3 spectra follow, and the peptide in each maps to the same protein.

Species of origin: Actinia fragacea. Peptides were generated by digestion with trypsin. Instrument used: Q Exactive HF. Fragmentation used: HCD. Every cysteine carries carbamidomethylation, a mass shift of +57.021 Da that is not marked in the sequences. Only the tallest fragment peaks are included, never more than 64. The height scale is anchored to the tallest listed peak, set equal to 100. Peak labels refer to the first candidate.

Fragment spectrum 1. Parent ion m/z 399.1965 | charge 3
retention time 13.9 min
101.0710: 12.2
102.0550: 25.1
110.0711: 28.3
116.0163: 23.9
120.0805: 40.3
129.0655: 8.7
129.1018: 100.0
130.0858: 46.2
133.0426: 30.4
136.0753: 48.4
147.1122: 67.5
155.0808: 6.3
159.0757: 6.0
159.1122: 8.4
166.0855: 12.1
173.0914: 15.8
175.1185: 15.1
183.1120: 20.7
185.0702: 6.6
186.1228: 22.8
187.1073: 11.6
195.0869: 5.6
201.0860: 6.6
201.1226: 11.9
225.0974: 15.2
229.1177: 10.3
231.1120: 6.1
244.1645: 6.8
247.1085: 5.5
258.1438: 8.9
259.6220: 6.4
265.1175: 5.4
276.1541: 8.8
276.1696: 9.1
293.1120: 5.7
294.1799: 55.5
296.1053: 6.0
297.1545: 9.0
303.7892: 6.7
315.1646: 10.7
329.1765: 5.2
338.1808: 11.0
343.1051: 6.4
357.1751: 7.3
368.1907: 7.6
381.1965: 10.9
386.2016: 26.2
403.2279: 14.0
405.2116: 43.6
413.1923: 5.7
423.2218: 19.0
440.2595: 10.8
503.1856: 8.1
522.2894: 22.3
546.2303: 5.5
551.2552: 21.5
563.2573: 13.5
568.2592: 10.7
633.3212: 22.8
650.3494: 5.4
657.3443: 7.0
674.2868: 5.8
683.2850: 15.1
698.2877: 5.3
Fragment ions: 147.1122 y_1 | 294.1799 y_2 | 423.2218 y_3 | 522.2894 y_4 | 650.3494 y_5 | 186.1228 b_2 | 315.1646 b_3 | 386.2016 b_4 | 546.2303 b_5 | 674.2868 b_6 | 129.1018 y_1-H2O | 130.0858 y_1-NH3 | 276.1696 y_2-H2O | 405.2116 y_3-H2O | 633.3212 y_5-NH3 | 297.1545 b_3-H2O | 368.1907 b_4-H2O | 357.1751 QVE internal | 101.0710 Q immonium | 102.0550 E immonium | 120.0805 F immonium | 133.0426 C(cam) immonium
Top candidate: GKEACQVEFK
Reliability: near certain
Alternatives: none in contention

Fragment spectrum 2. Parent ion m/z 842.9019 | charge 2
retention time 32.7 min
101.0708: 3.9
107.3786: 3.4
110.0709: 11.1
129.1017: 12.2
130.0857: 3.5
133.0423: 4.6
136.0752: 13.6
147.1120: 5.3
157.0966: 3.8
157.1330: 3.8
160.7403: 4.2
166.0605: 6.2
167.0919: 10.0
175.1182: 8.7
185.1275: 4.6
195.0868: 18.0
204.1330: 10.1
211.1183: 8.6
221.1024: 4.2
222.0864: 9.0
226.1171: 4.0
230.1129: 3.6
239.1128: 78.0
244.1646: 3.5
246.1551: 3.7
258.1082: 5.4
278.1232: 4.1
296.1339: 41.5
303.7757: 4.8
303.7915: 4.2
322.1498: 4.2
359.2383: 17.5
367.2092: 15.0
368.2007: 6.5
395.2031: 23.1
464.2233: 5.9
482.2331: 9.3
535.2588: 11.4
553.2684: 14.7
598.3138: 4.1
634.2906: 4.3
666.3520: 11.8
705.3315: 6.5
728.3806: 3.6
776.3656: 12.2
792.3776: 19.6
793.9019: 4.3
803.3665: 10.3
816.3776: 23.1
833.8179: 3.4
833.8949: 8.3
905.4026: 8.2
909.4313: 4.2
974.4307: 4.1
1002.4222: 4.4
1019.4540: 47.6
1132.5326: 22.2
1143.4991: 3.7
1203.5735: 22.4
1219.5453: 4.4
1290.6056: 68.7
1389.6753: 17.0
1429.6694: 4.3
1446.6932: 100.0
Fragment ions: 175.1182 y_1 | 246.1551 y_2 | 359.2383 y_3 | 634.2906 y_5 | 705.3315 y_6 | 776.3656 y_7 | 905.4026 y_8 | 1019.4540 y_9 | 1132.5326 y_10 | 1203.5735 y_11 | 1290.6056 y_12 | 1389.6753 y_13 | 1446.6932 y_14 | 792.3776 y_15++ | 239.1128 b_2 | 296.1339 b_3 | 395.2031 b_4 | 482.2331 b_5 | 553.2684 b_6 | 666.3520 b_7 | 909.4313 b_9 | 1002.4222 y_9-NH3 | 1429.6694 y_14-NH3 | 221.1024 b_2-H2O | 278.1232 b_3-H2O | 464.2233 b_5-H2O | 535.2588 b_6-H2O | 211.1183 a_2 | 367.2092 a_4 | 833.8949 parent-H2O++ | 129.1017 GV-CO internal | 157.0966 GV internal | 157.1330 AI-CO internal | 167.0919 HG-CO internal | 185.1275 AI internal | 195.0868 HG internal | 110.0709 H immonium | 133.0423 C(cam) immonium
Top candidate: THGVSAINEAACDIAR
Reliability: near certain
Alternatives: none in contention

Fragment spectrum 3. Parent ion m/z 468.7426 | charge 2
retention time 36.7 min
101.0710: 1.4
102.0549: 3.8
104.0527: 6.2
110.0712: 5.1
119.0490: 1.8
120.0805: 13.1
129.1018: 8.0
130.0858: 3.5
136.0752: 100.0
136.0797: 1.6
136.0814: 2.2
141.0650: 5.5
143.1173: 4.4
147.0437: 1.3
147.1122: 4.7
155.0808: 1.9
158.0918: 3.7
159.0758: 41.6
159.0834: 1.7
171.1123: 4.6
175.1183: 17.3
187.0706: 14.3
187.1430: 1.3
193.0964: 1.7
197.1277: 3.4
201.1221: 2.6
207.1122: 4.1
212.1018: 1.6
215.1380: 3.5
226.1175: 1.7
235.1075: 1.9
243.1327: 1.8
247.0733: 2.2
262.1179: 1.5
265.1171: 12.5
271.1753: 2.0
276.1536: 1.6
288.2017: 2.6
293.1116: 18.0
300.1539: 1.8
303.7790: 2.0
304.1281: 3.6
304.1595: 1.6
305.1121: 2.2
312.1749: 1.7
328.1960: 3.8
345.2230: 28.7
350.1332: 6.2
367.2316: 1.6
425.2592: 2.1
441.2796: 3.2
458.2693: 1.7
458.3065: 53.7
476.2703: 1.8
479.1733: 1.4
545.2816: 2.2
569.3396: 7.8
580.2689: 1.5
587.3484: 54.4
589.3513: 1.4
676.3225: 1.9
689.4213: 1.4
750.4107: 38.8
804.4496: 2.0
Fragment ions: 175.1183 y_1 | 288.2017 y_2 | 345.2230 y_3 | 458.3065 y_4 | 587.3484 y_5 | 750.4107 y_6 | 187.0706 b_2 | 350.1332 b_3 | 479.1733 b_4 | 158.0918 y_1-NH3 | 271.1753 y_2-NH3 | 328.1960 y_3-NH3 | 441.2796 y_4-NH3 | 569.3396 y_5-H2O | 159.0758 a_2 | 143.1173 IG-CO internal | 171.1123 IG internal | 207.1122 AY-CO internal | 215.1380 EI-CO internal | 235.1075 AY internal | 243.1327 EI internal | 265.1171 YE-CO internal | 293.1116 YE internal | 300.1539 EIG internal | 102.0549 E immonium | 136.0752 Y immonium
Top candidate: DAYEIGIR
Reliability: near certain
Alternatives: none in contention

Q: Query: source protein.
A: Betaine--homocysteine S-methyltransferase 1-like (LOC116294619, A0A6P8HSE7, Actinia tenebrosa).

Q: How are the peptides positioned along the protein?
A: THGVSAINEAACDIAR (87-102), GKEACQVEFK (127-136), DAYEIGIR (281-288).

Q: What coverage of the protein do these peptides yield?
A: 34 of 404 residues; coverage 8%.